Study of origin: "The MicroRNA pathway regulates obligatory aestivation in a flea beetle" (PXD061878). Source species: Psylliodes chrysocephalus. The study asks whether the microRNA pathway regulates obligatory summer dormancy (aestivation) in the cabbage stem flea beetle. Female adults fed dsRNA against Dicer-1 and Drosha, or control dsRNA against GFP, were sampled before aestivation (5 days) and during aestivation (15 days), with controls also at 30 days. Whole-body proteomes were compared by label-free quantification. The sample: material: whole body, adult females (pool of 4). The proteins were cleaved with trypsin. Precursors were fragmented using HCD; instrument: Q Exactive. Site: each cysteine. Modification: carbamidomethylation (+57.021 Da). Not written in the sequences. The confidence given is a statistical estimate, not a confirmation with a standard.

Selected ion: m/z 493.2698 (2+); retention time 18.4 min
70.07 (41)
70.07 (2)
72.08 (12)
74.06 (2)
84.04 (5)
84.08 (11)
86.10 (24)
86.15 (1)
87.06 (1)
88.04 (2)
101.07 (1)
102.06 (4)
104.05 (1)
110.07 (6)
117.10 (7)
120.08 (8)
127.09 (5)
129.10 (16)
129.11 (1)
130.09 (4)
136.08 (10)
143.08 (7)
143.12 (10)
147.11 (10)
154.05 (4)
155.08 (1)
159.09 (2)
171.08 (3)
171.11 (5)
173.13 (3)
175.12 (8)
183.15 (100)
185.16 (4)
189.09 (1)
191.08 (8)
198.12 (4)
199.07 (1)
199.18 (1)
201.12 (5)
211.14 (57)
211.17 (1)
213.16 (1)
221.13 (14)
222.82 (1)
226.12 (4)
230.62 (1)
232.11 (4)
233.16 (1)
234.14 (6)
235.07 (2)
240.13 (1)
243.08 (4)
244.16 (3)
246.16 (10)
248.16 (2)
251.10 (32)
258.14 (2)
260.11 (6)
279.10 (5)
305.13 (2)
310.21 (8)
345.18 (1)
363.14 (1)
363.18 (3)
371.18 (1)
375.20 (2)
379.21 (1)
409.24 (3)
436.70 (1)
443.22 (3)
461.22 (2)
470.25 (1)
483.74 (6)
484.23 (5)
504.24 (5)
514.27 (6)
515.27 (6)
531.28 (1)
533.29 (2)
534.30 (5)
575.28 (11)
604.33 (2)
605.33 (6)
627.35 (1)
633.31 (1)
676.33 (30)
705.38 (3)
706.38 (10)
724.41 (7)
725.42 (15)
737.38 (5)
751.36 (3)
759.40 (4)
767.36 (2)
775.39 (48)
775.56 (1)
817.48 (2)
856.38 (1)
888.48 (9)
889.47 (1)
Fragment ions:
y1: 175.12
y2: 246.16
y3: 375.20
y4: 504.24
y5: 575.28
y6: 676.33
y7: 775.39
y8: 888.48
b2: 211.14
b3: 310.21
a2: 183.15
int. VT-CO: 173.13
int. IV-CO: 185.16
int. VT: 201.12
int. IV: 213.16
imm(P): 70.07
imm(V): 72.08
imm(T): 74.06
imm(E-H2O): 84.04
imm(L/I): 86.10
imm(E): 102.06
imm(R): 129.11
First choice: PIVTAEEAR
Estimated confidence: confident
Elemental formula: C42H72N12O15
Calculated mass: 984.5240 Da
Precursor mass error: +1.1 ppm
Cleavages seen: 8 of 8
Protein: D-3-phosphoglycerate dehydrogenase (PSYICH_LOCUS5887, A0A9P0CTQ6)